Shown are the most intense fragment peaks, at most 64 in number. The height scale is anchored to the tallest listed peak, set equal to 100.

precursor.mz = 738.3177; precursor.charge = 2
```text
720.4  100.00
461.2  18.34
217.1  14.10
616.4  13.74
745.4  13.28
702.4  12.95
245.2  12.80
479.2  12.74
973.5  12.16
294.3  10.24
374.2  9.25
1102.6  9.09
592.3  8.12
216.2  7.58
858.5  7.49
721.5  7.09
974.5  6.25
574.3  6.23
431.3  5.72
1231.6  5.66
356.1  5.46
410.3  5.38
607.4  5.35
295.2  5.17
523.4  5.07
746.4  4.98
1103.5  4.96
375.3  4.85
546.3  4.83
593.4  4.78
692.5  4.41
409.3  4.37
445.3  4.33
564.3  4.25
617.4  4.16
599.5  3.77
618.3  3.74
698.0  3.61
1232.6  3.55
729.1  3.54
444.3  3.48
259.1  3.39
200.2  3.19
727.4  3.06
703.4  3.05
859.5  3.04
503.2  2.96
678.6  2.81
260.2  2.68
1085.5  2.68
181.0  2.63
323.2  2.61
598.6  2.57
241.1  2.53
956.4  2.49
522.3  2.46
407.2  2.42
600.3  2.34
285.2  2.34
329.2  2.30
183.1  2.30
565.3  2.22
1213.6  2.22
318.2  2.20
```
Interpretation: DEEEDIEGQHFK (very strong)
Mods: none | Precursor error: -0.3 ppm | Share of listed intensity explained: 35% | Bonds covered: 8 of 11 | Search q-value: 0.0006 | Observed mass: 1474.621 Da | Residues the ladder does not order: D1-E2, G8-Q9, F11-K12
Explained peaks: 217.1 a2, 245.2 b2, 294.3 y2, 374.2 b3, 431.3 y3, 503.2 b4, 599.5 y5-NH3, 616.4 y5, 617.4 y5 isotope, 727.4 y6-H2O, 745.4 y6, 746.4 y6 isotope, 858.5 y7, 859.5 y7 isotope, 973.5 y8, 974.5 y8 isotope, 1085.5 y9-NH3, 1102.6 y9, 1103.5 y9 isotope, 1213.6 y10-H2O, 1231.6 y10, 1232.6 y10 isotope

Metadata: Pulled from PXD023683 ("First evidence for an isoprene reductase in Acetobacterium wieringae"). Recorded for this sample: organism: enrichment culture (Acetobacterium wieringae and Comamonas sp.); material: cells; medium: H2/bicarbonate minimal medium; treatment: no isoprene; time: 10 days. Peptides were produced with trypsin as the protease. Spectra were recorded on Orbitrap Fusion Lumos using HCD fragmentation. Fragment m/z values are accurate only to about 0.5.